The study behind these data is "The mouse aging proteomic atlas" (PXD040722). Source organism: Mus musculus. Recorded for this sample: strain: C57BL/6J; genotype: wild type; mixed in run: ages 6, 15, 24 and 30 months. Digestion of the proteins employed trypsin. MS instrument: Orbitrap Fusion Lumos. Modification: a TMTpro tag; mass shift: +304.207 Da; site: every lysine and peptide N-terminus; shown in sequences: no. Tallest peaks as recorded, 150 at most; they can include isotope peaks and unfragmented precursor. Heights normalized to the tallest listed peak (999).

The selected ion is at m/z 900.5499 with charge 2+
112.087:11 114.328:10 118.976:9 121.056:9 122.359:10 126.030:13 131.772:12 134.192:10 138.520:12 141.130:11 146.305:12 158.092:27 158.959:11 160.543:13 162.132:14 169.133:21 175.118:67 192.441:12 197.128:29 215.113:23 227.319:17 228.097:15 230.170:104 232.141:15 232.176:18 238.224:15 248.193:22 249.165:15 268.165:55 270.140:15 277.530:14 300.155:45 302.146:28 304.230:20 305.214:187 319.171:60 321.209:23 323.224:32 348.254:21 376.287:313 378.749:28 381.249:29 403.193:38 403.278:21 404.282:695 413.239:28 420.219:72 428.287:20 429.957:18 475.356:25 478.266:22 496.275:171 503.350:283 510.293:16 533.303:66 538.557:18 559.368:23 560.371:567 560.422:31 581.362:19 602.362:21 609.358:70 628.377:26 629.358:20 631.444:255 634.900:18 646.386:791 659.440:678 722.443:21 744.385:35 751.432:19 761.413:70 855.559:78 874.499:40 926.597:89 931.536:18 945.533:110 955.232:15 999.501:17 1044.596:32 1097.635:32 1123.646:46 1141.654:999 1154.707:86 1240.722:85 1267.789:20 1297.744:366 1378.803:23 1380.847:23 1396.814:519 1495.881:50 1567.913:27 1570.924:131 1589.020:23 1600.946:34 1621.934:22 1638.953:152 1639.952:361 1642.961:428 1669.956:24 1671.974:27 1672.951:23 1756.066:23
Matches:
  VVGVPVALDLITSGR | 99%
Modifications: only the fixed ones | Molecular formula: C75[13C]7H143N19[15N]2O23 | Calculated mass: 1799.0841 Da | Explained intensity: 77% | Cleavages seen: 14 of 14 | From protein: Peroxisomal bifunctional enzyme (Ehhadh, Q9DBM2) | Location: 140-154 | Species: Mus musculus | Measured neutral mass: 1799.085 Da | Order taken from the database: none
Annotated peaks: 112.09 immonium R-NH3 | 158.09 y1-NH3 | 169.13 VP-CO internal | 175.12 y1 | 197.13 VP internal | 215.11 y2-NH3 | 232.14 y2 | 268.17 PVA internal | 300.16 ALD internal | 302.15 y3-NH3 | 305.21 intact tag | 319.17 y3 | 376.29 a1 | 381.25 PVAL internal | 403.19 y4-NH3 | 404.28 b1 | 413.24 ALDL internal | 420.22 y4 | 475.36 a2 | 496.28 PVALD internal | 503.35 b2 | 533.30 y5 | 560.37 b3 | 609.36 PVALDL internal | 628.38 y6-H2O | 629.36 y6-NH3 | 631.44 a4 | 646.39 y6 | 659.44 b4 | 744.39 y7-NH3 | 761.41 y7 | 855.56 b6 | 874.50 y8 | 926.60 b7 | 945.53 y9 | 1044.60 y10 | 1123.65 y11-H2O | 1141.65 y11 | 1154.71 b9 | 1240.72 y12 | 1267.79 b10 | 1297.74 y13 | 1378.80 y14-H2O | 1396.81 y14